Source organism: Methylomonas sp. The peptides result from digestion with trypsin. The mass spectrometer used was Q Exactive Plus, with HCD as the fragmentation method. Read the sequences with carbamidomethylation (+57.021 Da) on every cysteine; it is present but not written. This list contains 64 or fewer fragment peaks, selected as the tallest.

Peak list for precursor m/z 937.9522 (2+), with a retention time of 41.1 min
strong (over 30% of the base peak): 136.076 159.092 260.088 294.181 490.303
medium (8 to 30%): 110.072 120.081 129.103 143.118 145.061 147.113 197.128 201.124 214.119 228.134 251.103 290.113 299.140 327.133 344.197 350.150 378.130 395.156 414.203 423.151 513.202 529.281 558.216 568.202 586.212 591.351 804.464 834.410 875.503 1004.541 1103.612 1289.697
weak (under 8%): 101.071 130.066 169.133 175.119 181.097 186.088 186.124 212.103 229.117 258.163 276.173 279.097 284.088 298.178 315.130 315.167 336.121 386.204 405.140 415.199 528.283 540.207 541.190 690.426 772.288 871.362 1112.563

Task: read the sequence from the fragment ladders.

Neutral mass 1873.890 Da (precursor m/z 937.9522, 2+).

y ions in order from the C-terminus, measured from water plus a proton (19.018):
y1 147.113: +128.095 = K
y2 294.181: +147.068 = F
y4 490.303: +196.122 = a gap (could be P + V, in either order)
y5 591.351: +101.048 = T
y6 690.426: +99.075 = V
y7 804.464: +114.038 = N
y8 875.503: +71.039 = A
y9 1004.541: +129.038 = E
y10 1103.612: +99.071 = V
y11 1289.697: +186.085 = W
Last y ion to MH+: 585.20 = a gap, left open

In the b series, reading runs from the N-terminus and begins at a proton (1.007):
b2 145.061: +144.054 = a gap (could be G + S, in either order)
b3 260.088: +115.027 = D
b4 423.151: +163.063 = Y
b5 586.212: +163.061 = Y
b6 772.288: +186.076 = W
b7 871.362: +99.074 = V

These singly charged ions give only part of the sequence: {144.054}DYYWVEANVT{196.122}FK.

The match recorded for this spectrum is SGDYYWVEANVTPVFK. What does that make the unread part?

The gap of 144.054 is SG, calculated 144.053.
The gap of 196.122 is PV, calculated 196.121.
Total: 1873.889 Da calculated, 1873.890 Da from the precursor.

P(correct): 99%
Peak annotations: y4 at 490.303, imm Y at 136.076, b3 at 260.088, y2 at 294.181, imm W at 159.092, y5 at 591.351, a4 at 395.156, y9 at 1004.541, y10 at 1103.612, b4 at 423.151, y1-H2O at 129.103, int. PV at 197.128, y8 at 875.503, y11 at 1289.697, int. YY-CO at 299.140, imm F at 120.081, int. YW at 350.150, y1 at 147.113, int. PVF at 344.197, int. VT at 201.124, int. DY-CO at 251.103, y7 at 804.464, int. YY at 327.133, b5 at 586.212, b5-H2O at 568.202, b2 at 145.061, int. NV at 214.119, int. WVE at 415.199, int. AN at 186.088, int. ANVT at 386.204, b4-H2O at 405.140, int. DY at 279.097, int. VE at 229.117, int. PV-CO at 169.133, b6 at 772.288, y2-H2O at 276.173, y6 at 690.426, int. VTP at 298.178, b7 at 871.362, int. NV-CO at 186.124, int. GDY at 336.121, int. EAN at 315.130, int. NVT at 315.167